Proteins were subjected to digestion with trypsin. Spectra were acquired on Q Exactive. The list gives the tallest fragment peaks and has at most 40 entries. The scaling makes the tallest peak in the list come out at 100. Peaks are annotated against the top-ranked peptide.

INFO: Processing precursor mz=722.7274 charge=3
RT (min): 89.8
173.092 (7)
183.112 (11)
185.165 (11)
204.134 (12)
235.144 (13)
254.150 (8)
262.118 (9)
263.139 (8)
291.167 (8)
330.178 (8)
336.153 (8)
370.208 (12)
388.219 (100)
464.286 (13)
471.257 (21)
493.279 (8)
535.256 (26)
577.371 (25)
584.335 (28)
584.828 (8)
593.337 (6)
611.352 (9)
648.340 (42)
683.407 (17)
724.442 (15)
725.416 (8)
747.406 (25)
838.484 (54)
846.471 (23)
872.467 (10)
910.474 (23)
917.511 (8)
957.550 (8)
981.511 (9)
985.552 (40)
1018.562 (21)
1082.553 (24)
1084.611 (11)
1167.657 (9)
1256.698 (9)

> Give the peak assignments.
int. TA at 173.092; y2 at 204.134; int. YV-28 at 235.144; int. PVG at 254.150; int. FN at 262.118; int. YV at 263.139; y3 at 291.167; int. TAY at 336.153; y4-18 at 370.208; y4 at 388.219; b5 at 464.286; y5-64 at 471.257; y5 at 535.256; b6 at 577.371; int. PVGPIF at 611.352; y6 at 648.340; y7-64 at 683.407; b7 at 724.442; y7 at 747.406; b8 at 838.484; y8-64 at 846.471; y8 at 910.474; y9-64 at 917.511; a9 at 957.550; y9 at 981.511; b9 at 985.552; y10-64 at 1018.562; y10 at 1082.553; b10 at 1084.611; b11-18 at 1167.657; b12 at 1256.698

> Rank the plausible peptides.
IPVGPIFNFVTAYVIM(+15.99)PSGK (prob. 98%)

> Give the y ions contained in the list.
y2, y3, y4, y5, y6, y7, y8, y9 and y10.

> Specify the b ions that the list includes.
b5, b6, b7, b8, b9, b10 and b12.

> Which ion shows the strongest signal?
m/z 388.219 is y4: the last 4 residues (PSGK), charge 1+.

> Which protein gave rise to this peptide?
Uncharacterized protein (DPMN_118122, A0A9D4JN80), residues 2990 to 3009.